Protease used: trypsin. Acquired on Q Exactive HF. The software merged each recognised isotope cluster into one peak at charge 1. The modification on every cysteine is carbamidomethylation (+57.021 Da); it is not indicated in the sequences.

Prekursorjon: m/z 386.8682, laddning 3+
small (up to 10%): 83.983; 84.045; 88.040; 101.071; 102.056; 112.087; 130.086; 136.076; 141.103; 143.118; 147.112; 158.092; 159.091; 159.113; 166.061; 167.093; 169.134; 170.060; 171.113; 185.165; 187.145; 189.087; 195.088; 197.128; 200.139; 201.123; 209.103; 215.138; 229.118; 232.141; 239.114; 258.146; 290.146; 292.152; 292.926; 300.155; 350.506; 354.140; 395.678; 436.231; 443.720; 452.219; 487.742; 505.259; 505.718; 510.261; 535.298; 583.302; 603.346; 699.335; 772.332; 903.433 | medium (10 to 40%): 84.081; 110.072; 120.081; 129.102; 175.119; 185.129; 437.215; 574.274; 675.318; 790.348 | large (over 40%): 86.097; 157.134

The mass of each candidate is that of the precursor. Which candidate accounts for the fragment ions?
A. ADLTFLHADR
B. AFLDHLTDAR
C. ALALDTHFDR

C - ALALDTHFDR.

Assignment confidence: 99%
Explained peaks: 175.119 -> y1, 290.146 -> y2, 437.215 -> y3, 574.274 -> y4, 675.318 -> y5, 790.348 -> y6, 395.678 -> y6^2+, 903.433 -> y7, 452.219 -> y7^2+, 487.742 -> y8^2+, 185.129 -> b2, 158.092 -> y1-NH3, 772.332 -> y6-H2O, 157.134 -> a2, 201.123 -> internal LD-CO, 229.118 -> internal LD, 239.114 -> internal TH, 300.155 -> internal ALD, 354.140 -> internal DTH, 86.097 -> imm(L/I), 88.040 -> imm(D), 110.072 -> imm(H), 112.087 -> imm(R-NH3), 120.081 -> imm(F)